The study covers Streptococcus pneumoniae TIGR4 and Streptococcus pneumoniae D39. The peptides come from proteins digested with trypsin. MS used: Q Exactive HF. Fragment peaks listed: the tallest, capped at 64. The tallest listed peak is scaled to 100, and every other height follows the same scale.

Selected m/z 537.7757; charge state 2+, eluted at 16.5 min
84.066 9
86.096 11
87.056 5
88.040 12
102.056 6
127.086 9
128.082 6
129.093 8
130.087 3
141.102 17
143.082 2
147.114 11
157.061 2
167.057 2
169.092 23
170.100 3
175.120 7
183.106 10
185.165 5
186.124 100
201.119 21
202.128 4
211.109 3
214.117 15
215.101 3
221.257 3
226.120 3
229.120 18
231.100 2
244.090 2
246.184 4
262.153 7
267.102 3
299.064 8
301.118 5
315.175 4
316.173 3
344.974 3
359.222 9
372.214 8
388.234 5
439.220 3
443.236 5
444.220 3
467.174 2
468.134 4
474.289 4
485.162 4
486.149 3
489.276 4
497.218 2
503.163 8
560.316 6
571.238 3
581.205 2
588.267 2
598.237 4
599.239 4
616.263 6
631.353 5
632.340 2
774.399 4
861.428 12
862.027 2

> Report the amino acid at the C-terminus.
K, that is, lysine.

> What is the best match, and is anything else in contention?
  NVSGNEDLVK [0.99]

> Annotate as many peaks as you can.
186.124,a2
214.117,b2
861.428,y8
88.040,imm. D
86.096,imm. L/I
147.114,y1
102.056,imm. E
87.056,a1
774.399,y7
246.184,y2
474.289,y4
130.087,y1-NH3

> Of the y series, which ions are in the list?
y1, y2, y4, y7 and y8.

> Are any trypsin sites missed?
There are none.

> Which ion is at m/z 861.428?
The peak at m/z 861.428 is y8: the last 8 residues (SGNEDLVK), charge 1+.

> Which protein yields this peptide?
Peptidoglycan-N-acetylglucosamine deacetylase (pgdA, Q8DP63, Streptococcus pneumoniae), residues 305 to 314.